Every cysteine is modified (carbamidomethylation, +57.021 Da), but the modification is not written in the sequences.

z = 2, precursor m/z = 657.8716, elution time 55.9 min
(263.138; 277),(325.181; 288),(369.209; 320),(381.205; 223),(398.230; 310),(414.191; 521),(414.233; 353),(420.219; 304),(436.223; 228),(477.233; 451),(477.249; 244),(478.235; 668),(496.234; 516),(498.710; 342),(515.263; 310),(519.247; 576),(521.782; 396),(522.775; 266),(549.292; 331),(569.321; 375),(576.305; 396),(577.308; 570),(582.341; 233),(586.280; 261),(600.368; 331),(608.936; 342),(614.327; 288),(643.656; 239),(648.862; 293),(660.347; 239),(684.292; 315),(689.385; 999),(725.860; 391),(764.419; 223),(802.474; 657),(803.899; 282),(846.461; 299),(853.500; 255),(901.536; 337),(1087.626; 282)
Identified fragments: {"420.22": "y4", "477.25": "y5", "576.31": "y6", "689.39": "y7", "802.47": "y8", "901.54": "y9", "600.37": "y12^2+", "414.19": "b4", "496.23": "b5-NH3", "648.86": "parent-H2O^2+"}
Peptide candidates:
* DLGQVLLVGGSTR: 0.99
PTMs: none
Chemical formula: C56H99N17O19
Calculated mass: 1313.7303 Da
Mass error: -1.3 ppm
Cleavages seen: 7 of 12
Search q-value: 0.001
Neutral mass: 1313.729 Da
Order not shown by the fragments: L2-Q4, G10-R13

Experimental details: Digestion of the proteins employed trypsin.